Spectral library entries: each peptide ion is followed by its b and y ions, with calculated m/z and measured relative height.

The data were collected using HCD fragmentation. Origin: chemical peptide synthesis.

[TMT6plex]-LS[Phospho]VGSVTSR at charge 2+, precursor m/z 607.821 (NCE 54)
[175.1190,10000] "y1"
[262.1510,2500] "y2"
[343.2543,4700] "b1"
[363.1987,1100] "y3"
[462.2671,500] "y4"
[549.2991,400] "y5"
[606.3206,800] "y6"
[705.3890,500] "y7"

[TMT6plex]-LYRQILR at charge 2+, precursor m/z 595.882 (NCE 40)
[175.1190,10000] "y1"
[288.2030,700] "y2"
[343.2543,1600] "b1"
[395.7423,400] "b4++"
[401.2871,300] "y3"
[452.2843,600] "b5++"
[506.3176,1000] "b2"
[508.8264,700] "b6++"
[529.3456,700] "y4"
[662.4187,900] "b3"
[790.4773,600] "b4"
[848.5101,300] "y6"
[903.5613,600] "b5"

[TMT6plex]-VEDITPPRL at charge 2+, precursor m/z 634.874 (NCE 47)
[288.2030,400] "y2"
[329.2386,2300] "b1"
[385.2558,500] "y3"
[458.2812,1600] "b2"
[482.3085,2200] "y4"
[573.3082,10000] "b3"
[583.3562,1899] "y5"
[686.3922,1700] "b4"
[696.4403,1200] "y6"
[787.4399,1000] "b5"
[811.4672,300] "y7"
[940.5098,200] "y8"

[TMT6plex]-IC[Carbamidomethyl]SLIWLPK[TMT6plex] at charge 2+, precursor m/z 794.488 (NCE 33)
[343.2543,1700] "b1"
[376.2757,700] "y1"
[473.3285,10000] "y2"
[503.2849,700] "b2"
[586.4125,1700] "y3"
[590.3170,1000] "b3"
[703.4010,2500] "b4"
[772.4919,2200] "y4"
[816.4851,3999] "b5"
[885.5759,800] "y5"
[998.6600,200] "y6"
[1002.5644,2600] "b6"
[1085.6920,200] "y7"
[1115.6484,2700] "b7"
[1245.7227,600] "y8"

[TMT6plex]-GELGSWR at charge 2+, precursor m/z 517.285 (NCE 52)
[175.1190,10000] "y1"
[287.1917,2900] "b1"
[361.1983,1200] "y2"
[416.2343,9902] "b2"
[448.2303,400] "y3"
[505.2518,800] "y4"
[529.3184,2700] "b3"
[586.3398,3999] "b4"
[618.3358,1100] "y5"
[673.3718,700] "b5"
[747.3784,100] "y6"

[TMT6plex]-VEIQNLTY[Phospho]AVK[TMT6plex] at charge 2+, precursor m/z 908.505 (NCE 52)
[329.2386,7002] "b1"
[376.2757,2800] "y1"
[458.2812,10000] "b2"
[475.3441,700] "y2"
[546.3813,400] "y3"
[571.3653,1801] "b3"
[699.4238,1100] "b4"
[813.4668,700] "b5"
[926.5508,100] "b6"

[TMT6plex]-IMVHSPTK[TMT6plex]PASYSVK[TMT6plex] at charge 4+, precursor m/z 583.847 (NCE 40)
[343.2543,2500] "b1"
[355.7147,1899] "b4++"
[376.2757,3799] "y1"
[399.2307,1300] "b5++"
[447.7571,200] "b6++"
[451.6090,100] "b8+++"
[474.2948,7598] "b2"
[475.3441,1000] "y2"
[562.3762,2900] "y3"
[573.3632,10000] "b3"
[669.4133,1000] "y8++"
[676.9099,200] "b8++"
[710.4221,1000] "b4"
[719.9371,700] "y9++"
[725.4395,1200] "y4"
[760.9548,100] "b10++"
[768.4635,2800] "y10++"
[797.4541,600] "b5"
[811.9796,800] "y11++"
[812.4716,1899] "y5"
[883.5087,600] "y6"
[980.5614,2500] "y7"

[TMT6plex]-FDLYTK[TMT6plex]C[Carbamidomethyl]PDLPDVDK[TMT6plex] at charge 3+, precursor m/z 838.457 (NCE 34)
[376.2757,6899] "y1"
[377.2386,1000] "b1"
[401.7290,300] "y5++"
[491.3027,1500] "y2"
[492.2656,5698] "b2"
[590.3711,3401] "y3"
[605.3496,1700] "b3"
[613.8629,1600] "b6++"
[644.3262,200] "y9++"
[693.8782,1899] "b7++"
[705.3980,1000] "y4"
[742.4046,100] "b8++"
[768.4130,1899] "b4"
[799.9181,10000] "b9++"
[802.4508,5898] "y5"
[822.9552,300] "y10++"
[856.4601,1200] "b10++"
[869.4606,800] "b5"
[873.4791,600] "y11++"
[915.5349,3701] "y6"
[955.0107,400] "y12++"
[962.4999,1100] "b12++"
[1011.5527,700] "y13++"
[1012.0342,1000] "b13++"
[1030.5618,400] "y7"
[1069.0662,400] "y14++"
[1069.5476,1300] "b14++"
[1127.6146,2400] "y8"
[1226.7185,200] "b6"
[1287.6453,700] "y9"
[1386.7491,200] "b7"
[1598.8289,700] "b9"
[1711.9130,200] "b10"